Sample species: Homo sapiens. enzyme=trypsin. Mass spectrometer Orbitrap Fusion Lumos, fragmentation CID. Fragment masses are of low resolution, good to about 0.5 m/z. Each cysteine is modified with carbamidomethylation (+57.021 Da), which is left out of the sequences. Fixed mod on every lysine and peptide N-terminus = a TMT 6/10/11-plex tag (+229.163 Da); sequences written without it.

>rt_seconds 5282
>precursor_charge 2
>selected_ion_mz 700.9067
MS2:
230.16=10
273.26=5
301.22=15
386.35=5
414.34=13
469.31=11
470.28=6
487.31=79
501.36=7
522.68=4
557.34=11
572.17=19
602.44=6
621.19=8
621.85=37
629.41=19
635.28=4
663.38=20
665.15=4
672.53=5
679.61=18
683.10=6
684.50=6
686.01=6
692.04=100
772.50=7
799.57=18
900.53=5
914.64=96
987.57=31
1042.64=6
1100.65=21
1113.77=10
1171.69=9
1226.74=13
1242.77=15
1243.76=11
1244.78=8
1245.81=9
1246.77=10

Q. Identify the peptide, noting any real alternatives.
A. AISQAVDQALR
Reliability: confident
Other possibilities: -

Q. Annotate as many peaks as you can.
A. 273.26 a1 | 301.22 b1 | 386.35 a2 | 414.34 b2 | 469.31 y4-H2O | 487.31 y4 | 501.36 b3 | 602.44 y5 | 629.41 b4 | 672.53 a5 | 684.50 y6-NH3 | 692.04 precursor-H2O^2 | 772.50 y7 | 799.57 b6 | 900.53 y8 | 914.64 b7 | 987.57 y9 | 1042.64 b8 | 1100.65 y10 | 1113.77 b9 | 1226.74 b10

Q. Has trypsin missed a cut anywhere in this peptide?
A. Count: 0.

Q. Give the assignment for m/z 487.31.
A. The peak at m/z 487.31 is the ion y4, which here means the last 4 residues (QALR), charge 1+.